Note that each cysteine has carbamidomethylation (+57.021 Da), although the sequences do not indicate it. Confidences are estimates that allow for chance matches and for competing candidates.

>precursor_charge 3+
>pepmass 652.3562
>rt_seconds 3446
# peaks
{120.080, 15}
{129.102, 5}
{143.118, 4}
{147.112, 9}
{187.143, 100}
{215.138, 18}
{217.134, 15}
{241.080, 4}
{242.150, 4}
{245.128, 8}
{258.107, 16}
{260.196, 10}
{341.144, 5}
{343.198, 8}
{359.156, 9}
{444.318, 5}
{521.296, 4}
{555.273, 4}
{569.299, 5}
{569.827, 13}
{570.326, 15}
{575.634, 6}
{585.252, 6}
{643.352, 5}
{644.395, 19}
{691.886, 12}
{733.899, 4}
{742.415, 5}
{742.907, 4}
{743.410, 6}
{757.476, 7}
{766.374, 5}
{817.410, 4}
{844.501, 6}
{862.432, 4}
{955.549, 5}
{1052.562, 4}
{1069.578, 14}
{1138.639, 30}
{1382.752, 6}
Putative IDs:
1) TIQETPFPS[Dehydrated]QSIAEALIK	85%
2) other	15%
PTMs: dehydration on S9; Formula: C89H143N21O28; Monoisotopic mass: 1954.0411 Da; Mass error: +2.9 ppm; Backbone bonds with an ion: 14 of 17; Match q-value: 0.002; Taxon: Caenorhabditis elegans; Stretches of unproven order: T1-I2, S9-Q10, A13-E14
Ion assignments: immonium F 120.08 | y1-H2O 129.10 | y1 147.11 | y3++ 187.14 | b2 215.14 | internal PF-CO 217.13 | internal IQ 242.15 | internal PF 245.13 | internal QE 258.11 | y2 260.20 | internal QET-H2O 341.14 | b3 343.20 | internal QET 359.16 | y4 444.32 | y10++ 521.30 | b5-H2O 555.27 | y11++ 569.83 | y11++ iso1 570.33 | y12++ 643.35 | y6 644.40 | y13++ 691.89 | y14-NH3++ 733.90 | y14++ 742.42 | y7 757.48 | b7 817.41 | y8 844.50 | y16-NH3++ 862.43 | y9-NH3 955.55 | y11 1138.64 | y13 1382.75

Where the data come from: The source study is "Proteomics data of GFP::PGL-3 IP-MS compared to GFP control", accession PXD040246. Source species: Caenorhabditis elegans. Conditions of this sample: material: embryos; treatment: heat stress (26 °C); extract: GFP-Trap immunoprecipitation. The proteins were cleaved with trypsin. Instrument and fragmentation method: Orbitrap Exploris 480, HCD.